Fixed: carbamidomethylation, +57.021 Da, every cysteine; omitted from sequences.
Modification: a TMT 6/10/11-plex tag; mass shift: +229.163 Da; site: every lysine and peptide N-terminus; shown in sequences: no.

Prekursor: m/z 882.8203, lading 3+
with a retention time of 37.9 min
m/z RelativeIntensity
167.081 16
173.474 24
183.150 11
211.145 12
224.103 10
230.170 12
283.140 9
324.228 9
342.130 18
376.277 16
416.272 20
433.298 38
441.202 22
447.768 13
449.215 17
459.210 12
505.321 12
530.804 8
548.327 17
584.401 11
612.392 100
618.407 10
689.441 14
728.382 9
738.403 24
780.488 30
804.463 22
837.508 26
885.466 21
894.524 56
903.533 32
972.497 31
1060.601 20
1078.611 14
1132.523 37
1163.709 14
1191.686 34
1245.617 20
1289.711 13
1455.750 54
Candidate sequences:
- SVPVPAGGPSLPILCSFW(+3.99)DGK	fairly high
PTMs: oxidation to kynurenine on W18 | Theoretical neutral mass: 2645.4293 Da | Matched intensity: 73% | Cleavages seen: 15 of 20 | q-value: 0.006 | Order taken from the database: S1-V2, P3-V4, P5-A6, P9-S10, P12-I13
Labelled peaks: 376.28 = y1 | 433.30 = y2 | 548.33 = y3 | 738.40 = y4 | 885.47 = y5 | 972.50 = y6 | 1132.52 = y7 | 1245.62 = y8 | 1455.75 = y10 | 728.38 = y10(2+) | 416.27 = b2 | 612.39 = b4 | 780.49 = b6 | 837.51 = b7 | 894.52 = b8 | 1078.61 = b10 | 1191.69 = b11 | 1060.60 = b10-H2O | 584.40 = a4 | 1163.71 = a11 | 183.15 = int. LP-CO | 211.15 = int. LP | 283.14 = int. PAGG | 324.23 = int. LPI | 230.17 = cleaved tag

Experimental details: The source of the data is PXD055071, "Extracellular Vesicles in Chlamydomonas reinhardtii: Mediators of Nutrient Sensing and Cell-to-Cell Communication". The sample was prepared from Chlamydomonas reinhardtii. The study examines extracellular vesicles released by the green microalga Chlamydomonas reinhardtii at different growth stages and under nitrogen depletion. EV proteomes were compared across logarithmic growth, nitrogen depletion and plateau (stationary) stage cultures, each in triplicate. The sample: material: extracellular vesicles from culture medium. Proteolytic enzyme: trypsin. How were the spectra acquired? On Orbitrap Fusion, using HCD.